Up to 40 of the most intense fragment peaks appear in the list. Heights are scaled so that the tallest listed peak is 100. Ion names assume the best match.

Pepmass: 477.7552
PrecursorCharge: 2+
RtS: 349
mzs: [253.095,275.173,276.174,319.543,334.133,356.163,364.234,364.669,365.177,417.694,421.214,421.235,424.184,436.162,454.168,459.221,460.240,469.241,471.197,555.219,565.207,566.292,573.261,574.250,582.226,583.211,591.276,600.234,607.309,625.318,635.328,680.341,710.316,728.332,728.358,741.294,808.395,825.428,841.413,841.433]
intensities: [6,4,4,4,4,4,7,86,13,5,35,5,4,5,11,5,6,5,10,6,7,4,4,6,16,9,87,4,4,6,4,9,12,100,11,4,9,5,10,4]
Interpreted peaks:
y2: 275.173
y5: 591.276
y6: 728.332
y6++: 364.669
y7: 841.413
y7++: 421.214
b3: 364.234
b5: 566.292
b6: 680.341
b7: 808.395
y4-NH3: 459.221
y5-H2O: 573.261
y5-NH3: 574.250
y6-H2O: 710.316
y6-NH3++: 356.163
prec-NH3++: 469.241
int. HD: 253.095
int. HDSN: 454.168
Best hit: LLHDSNQK
Reliability: firm
Molecular formula: C40H67N13O14 | Calculated mass: 953.4930 Da | Measured neutral mass: 953.496 Da | Order not shown by the fragments: D4-S5

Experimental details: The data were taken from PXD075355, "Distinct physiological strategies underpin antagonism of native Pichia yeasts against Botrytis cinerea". The study's record names Pichia kudriavzevii and Pichia kluyveri. Tryptic peptides (200 ng) separated on nanoElute C18 column with 20-min gradient; timsTOF Pro 2, DDA-PASEF, m/z 100–1700, label-free; identification with PEAKS. Conditions of this sample: material: cells from culture; treatment: mono-culture. Proteolysis was carried out with trypsin. Recorded on timsTOF Pro.